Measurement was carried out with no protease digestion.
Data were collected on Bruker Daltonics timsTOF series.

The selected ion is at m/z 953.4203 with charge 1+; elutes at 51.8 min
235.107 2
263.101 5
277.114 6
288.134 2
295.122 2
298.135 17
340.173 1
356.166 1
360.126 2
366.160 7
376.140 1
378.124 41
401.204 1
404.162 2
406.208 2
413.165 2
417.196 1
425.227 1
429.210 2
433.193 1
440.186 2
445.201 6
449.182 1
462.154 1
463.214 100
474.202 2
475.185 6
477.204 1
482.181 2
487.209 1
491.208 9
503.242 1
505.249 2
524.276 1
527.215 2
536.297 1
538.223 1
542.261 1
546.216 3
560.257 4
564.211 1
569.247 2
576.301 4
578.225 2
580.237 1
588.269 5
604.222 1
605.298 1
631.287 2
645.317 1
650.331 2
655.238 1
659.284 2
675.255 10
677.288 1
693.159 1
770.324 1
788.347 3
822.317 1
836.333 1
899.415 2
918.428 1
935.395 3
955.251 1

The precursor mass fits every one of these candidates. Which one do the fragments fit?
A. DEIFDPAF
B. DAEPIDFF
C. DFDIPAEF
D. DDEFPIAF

Select C (DFDIPAEF).

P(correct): 99%
Peak annotations:
m/z 295.122: y2
m/z 366.160: y3
m/z 463.214: y4
m/z 576.301: y5
m/z 263.101: b2
m/z 378.124: b3
m/z 491.208: b4
m/z 588.269: b5
m/z 659.284: b6
m/z 788.347: b7
m/z 277.114: y2-18
m/z 445.201: y4-18
m/z 770.324: b7-18
m/z 235.107: a2
m/z 560.257: a5
m/z 935.395: p-18
m/z 298.135: int PAE